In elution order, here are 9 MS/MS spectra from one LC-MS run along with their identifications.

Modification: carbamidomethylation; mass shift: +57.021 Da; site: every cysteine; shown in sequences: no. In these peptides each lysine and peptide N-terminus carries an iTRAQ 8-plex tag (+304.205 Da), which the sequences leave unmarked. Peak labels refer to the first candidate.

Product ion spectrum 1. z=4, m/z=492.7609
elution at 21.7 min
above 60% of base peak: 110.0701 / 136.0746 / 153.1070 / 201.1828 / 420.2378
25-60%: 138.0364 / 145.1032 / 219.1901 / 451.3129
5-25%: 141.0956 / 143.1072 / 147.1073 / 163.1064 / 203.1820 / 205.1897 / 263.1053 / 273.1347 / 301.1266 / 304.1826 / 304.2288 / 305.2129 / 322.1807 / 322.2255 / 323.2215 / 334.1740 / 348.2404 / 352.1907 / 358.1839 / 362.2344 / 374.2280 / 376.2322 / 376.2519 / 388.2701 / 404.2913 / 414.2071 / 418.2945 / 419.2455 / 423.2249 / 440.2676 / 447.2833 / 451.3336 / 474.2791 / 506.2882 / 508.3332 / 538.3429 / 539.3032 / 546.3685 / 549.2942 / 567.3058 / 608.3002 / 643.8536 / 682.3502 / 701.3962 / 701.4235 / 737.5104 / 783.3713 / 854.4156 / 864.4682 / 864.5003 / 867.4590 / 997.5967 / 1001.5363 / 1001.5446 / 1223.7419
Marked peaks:
451.3129  y1
538.3429  y2
701.4235  y3
864.4682  y4
1001.5363  y5
643.8536  y8++
420.2378  b1
567.3058  b2
783.3713  b4
854.4156  b5
549.2942  b2-H2O
539.3032  a2
110.0701  H immonium
136.0746  Y immonium
305.2129  cleaved tag
Top hit: DFDTAIHYYSK
Posterior probability: 0.99
Next best: none
Modified residues: only the fixed ones | Formula: C77[13C]14H134N20[15N]2O26 | Bonds covered: 10 of 10 | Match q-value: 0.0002 | Organism: Arachis hypogaea | Order not fixed by the main ion series: none

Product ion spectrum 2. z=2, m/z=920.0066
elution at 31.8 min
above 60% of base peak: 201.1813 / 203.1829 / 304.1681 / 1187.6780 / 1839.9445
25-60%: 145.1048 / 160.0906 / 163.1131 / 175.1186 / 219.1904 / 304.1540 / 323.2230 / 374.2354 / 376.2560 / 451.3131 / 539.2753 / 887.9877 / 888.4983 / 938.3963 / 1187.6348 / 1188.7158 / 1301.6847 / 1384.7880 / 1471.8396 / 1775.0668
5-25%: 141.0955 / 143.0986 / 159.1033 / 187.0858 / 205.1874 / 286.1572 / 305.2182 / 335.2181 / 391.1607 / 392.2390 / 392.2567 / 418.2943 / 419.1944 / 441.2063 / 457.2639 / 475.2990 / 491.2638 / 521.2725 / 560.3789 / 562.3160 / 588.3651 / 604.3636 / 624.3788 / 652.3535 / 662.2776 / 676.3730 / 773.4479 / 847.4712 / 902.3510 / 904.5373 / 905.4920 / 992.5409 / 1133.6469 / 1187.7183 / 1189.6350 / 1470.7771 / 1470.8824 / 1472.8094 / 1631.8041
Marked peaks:
175.1186  y1
847.4712  y7
1187.6348  y11
392.2390  b1
539.2753  b2
652.3535  b3
992.5409  b7
419.1944  y3-NH3
521.2725  b2-H2O
588.3651  b3-CH4SO
624.3788  a3
Top hit: SM(+15.99)LPVSGINIAFNR
Posterior probability: 0.90
Next best: none
Modified residues: oxidation on M2 | Formula: C74[13C]7H135N22[15N]O23S | Bonds covered: 5 of 13 | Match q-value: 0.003 | Organism: Arachis hypogaea | Order not fixed by the main ion series: P4-G7, I8-N13

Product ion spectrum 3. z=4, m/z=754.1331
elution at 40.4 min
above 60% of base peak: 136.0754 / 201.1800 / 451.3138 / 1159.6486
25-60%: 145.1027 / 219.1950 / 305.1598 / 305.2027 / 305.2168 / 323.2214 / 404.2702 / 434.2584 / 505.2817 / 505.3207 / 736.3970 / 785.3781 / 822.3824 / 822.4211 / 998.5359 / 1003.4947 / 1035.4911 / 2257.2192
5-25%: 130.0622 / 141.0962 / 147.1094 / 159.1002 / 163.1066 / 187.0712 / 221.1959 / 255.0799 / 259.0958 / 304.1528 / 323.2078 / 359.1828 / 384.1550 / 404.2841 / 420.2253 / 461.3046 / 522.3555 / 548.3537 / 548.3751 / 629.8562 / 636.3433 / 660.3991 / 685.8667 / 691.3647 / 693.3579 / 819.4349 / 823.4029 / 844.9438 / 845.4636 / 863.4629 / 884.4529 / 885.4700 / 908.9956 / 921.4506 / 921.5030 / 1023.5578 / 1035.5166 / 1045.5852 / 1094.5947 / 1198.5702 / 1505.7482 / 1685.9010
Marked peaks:
1094.5947  y7
685.8667  y9++
434.2584  b1
636.3433  b3
693.3579  b4
822.3824  b5
921.4506  b6
1035.5166  b7
1198.5702  b8
136.0754  Y immonium
Top hit: EAMGEVNYGAGFIEFSAEEAKR
Posterior probability: 0.90
Next best: none
Modified residues: only the fixed ones | Formula: C119[13C]14H205N33[15N]2O42S | Bonds covered: 9 of 21 | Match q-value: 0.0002 | Organism: Arachis hypogaea | Order not fixed by the main ion series: A2-M3, G9-I13, E14-F15, S16-R22

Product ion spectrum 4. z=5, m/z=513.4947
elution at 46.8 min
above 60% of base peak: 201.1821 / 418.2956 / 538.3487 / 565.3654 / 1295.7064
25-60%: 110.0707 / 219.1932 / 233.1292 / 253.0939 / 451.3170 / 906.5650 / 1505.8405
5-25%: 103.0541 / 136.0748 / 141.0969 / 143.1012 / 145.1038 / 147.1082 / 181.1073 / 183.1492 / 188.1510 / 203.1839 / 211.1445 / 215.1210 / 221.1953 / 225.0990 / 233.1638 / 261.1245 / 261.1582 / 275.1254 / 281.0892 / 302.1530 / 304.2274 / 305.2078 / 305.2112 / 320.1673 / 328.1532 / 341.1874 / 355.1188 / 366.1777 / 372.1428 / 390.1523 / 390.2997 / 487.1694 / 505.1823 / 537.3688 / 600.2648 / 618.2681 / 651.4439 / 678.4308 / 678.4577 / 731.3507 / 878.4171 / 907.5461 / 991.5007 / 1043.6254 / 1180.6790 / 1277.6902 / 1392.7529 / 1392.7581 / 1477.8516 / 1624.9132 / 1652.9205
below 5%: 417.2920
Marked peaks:
451.3170  y1
538.3487  y2
651.4439  y3
418.2956  b1
565.3654  b2
678.4577  b3
906.5650  b5
1043.6254  b6
1180.6790  b7
1295.7064  b8
1392.7581  b9
1505.8405  b10
1652.9205  b11
1277.6902  b8-H2O
390.2997  a1
537.3688  a2
1477.8516  a10
1624.9132  a11
183.1492  int PL-CO
211.1445  int PL
225.0990  int DH-CO
233.1292  int PY-CO
233.1638  int FI-CO
253.0939  int DH
261.1245  int PY
261.1582  int FI
275.1254  int HH
366.1777  int LDH
390.1523  int DHH
505.1823  int DHHD
110.0707  H immonium
136.0748  Y immonium
305.2112  cleaved tag
Top hit: LFILDHHDPLFPYLSK
Posterior probability: 0.99
Next best: none
Modified residues: only the fixed ones | Formula: C110[13C]14H187N27[15N]2O29 | Bonds covered: 13 of 15 | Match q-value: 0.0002 | Order not fixed by the main ion series: L4-D5, P12-Y13

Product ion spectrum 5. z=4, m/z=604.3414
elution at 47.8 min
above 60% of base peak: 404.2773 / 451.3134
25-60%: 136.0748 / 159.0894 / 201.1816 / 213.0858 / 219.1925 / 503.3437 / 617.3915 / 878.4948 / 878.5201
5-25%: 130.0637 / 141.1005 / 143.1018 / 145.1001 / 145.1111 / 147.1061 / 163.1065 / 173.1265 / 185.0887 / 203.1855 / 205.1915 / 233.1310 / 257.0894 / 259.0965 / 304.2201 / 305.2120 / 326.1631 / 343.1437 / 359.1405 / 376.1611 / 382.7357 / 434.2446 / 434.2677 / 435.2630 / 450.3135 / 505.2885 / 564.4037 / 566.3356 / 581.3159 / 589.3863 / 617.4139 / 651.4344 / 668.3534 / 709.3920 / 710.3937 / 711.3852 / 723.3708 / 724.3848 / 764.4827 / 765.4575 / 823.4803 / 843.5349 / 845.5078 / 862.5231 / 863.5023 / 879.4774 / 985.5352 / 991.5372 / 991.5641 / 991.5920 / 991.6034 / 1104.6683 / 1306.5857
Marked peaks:
451.3134  y1
564.4037  y2
651.4344  y3
863.5023  y5
404.2773  b1
503.3437  b2
617.3915  b3
878.4948  b5
991.5920  b6
1104.6683  b7
845.5078  y5-H2O
589.3863  a3
376.1611  int NFN
159.0894  W immonium
305.2120  cleaved tag
Top hit: VVNFNIIWSSSPDSLK
Posterior probability: 0.99
Next best: none
Modified residues: only the fixed ones | Formula: C97[13C]14H176N26[15N]2O31 | Bonds covered: 10 of 15 | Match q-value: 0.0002 | Order not fixed by the main ion series: F4-N5, W8-S11, P12-D13

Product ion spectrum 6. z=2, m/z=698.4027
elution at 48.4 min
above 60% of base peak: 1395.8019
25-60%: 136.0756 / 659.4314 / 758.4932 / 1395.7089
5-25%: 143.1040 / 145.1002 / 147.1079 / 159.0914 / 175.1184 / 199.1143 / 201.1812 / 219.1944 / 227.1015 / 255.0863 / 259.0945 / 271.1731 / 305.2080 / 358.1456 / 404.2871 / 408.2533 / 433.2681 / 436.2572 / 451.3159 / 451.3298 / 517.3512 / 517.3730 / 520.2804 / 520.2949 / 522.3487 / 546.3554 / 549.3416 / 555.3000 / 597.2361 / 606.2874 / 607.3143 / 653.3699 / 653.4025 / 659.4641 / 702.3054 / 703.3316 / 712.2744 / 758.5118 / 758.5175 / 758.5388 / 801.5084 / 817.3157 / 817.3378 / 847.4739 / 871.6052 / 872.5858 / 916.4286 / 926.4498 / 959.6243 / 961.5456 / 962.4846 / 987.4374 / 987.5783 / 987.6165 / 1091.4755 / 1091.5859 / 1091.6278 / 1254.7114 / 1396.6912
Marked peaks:
175.1184  y1
520.2949  y4
847.4739  y7
436.2572  b1
549.3416  b2
1395.8019  parent
Top hit: MILVDTMLR
Posterior probability: 0.90
Next best: none
Modified residues: only the fixed ones | Formula: C54[13C]7H110N15[15N]O16S2 | Bonds covered: 4 of 8 | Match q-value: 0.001 | Organism: Arachis hypogaea | Order not fixed by the main ion series: L3-D5, T6-L8

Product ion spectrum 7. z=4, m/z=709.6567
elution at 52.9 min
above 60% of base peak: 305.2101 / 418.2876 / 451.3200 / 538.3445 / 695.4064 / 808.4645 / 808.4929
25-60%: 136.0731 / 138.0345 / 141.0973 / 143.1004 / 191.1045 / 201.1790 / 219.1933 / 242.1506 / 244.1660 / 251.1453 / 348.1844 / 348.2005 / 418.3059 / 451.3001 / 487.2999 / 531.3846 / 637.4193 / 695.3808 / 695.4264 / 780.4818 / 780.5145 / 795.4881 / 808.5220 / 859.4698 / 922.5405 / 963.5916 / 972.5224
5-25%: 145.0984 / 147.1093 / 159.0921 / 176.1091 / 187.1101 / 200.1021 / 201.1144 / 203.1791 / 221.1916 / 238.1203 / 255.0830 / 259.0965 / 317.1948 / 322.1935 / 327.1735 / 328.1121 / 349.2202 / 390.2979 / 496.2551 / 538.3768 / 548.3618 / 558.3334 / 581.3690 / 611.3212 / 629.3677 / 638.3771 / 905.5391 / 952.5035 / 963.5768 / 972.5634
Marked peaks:
451.3200  y1
538.3445  y2
637.4193  y3
795.4881  y5
963.5768  y7
581.3690  b2
638.3771  b3
695.4064  b4
808.4929  b5
905.5391  b6
390.2979  a1
136.0731  Y immonium
305.2101  cleaved tag
Top hit: LYGGLPPPSTLDMLIPASAVSK
Posterior probability: 0.90
Next best: none
Modified residues: only the fixed ones | Formula: C116[13C]14H215N29[15N]2O36S | Bonds covered: 10 of 21 | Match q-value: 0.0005 | Order not fixed by the main ion series: L1-Y2, P7-I15, P16-A17, S18-A19

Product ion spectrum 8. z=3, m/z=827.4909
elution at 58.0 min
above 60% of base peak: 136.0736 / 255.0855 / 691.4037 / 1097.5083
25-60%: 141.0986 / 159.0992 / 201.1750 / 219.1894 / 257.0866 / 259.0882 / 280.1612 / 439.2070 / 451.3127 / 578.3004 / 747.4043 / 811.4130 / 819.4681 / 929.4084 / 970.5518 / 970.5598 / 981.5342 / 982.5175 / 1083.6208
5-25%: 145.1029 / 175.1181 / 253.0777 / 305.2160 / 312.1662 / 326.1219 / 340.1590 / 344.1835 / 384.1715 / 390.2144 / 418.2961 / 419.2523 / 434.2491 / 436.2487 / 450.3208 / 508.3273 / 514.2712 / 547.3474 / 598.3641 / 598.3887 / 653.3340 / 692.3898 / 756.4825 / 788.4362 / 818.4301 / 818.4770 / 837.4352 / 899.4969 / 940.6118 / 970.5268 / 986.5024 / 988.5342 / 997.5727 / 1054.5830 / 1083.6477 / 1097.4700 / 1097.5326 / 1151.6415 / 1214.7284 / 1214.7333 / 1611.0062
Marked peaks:
451.3127  y1
598.3887  y2
997.5727  y7
1054.5830  y8
578.3004  b3
691.4037  b4
788.4362  b5
1214.7284  b9
970.5518  b7-H2O
1083.6477  b8-H2O
Top hit: ASDLPLSILIVGVGGADFK
Posterior probability: 0.90
Next best: none
Modified residues: only the fixed ones | Formula: C100[13C]14H190N26[15N]2O32 | Bonds covered: 8 of 18 | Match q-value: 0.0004 | Order not fixed by the main ion series: A1-D3, L6-L9, I10-V11, V13-D17

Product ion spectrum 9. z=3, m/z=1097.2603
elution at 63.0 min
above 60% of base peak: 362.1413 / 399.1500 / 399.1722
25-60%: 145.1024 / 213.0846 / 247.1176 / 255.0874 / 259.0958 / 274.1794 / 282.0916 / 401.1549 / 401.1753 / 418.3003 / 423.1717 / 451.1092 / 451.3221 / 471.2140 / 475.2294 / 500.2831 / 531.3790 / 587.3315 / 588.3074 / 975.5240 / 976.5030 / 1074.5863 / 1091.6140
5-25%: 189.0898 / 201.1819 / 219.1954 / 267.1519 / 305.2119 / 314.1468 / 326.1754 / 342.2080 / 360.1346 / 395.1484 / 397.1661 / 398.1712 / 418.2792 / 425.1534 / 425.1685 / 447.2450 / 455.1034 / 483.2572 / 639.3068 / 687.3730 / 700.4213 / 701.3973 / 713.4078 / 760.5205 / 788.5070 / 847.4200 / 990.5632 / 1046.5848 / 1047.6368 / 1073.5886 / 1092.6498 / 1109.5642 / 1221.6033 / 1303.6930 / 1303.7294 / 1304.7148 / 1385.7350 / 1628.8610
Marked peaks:
500.2831  y4
847.4200  y7
1221.6033  y10
418.3003  b1
531.3790  b2
788.5070  b5
990.5632  b7
1091.6140  b8
1303.6930  b10
1628.8610  b13
483.2572  y4-NH3
976.5030  y8-H2O
1385.7350  y12-CH4SO
1073.5886  b8-H2O
760.5205  a5
305.2119  cleaved tag
Top hit: ILGSLSDTPDPDLVLEVLNFM(+15.99)LSPEVR
Posterior probability: 0.90
Next best: none
Modified residues: oxidation on M21 | Formula: C140[13C]7H241N34[15N]O47S | Bonds covered: 10 of 26 | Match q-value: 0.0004 | Organism: Arachis hypogaea | Order not fixed by the main ion series: G3-L5, S6-D7, P9-D10, P11-L13, V14-V17, L18-F20, M21-S23, P24-R27

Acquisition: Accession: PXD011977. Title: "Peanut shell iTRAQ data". Species of origin: Arachis hypogaea. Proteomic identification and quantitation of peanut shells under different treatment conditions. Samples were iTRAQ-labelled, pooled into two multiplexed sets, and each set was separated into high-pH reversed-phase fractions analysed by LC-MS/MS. Conditions of this sample: run type: fraction series; material: shell; extract: high-pH reversed-phase peptide fraction; itraq channels: mixed treatment conditions. Protease: trypsin. Measured on TripleTOF 5600.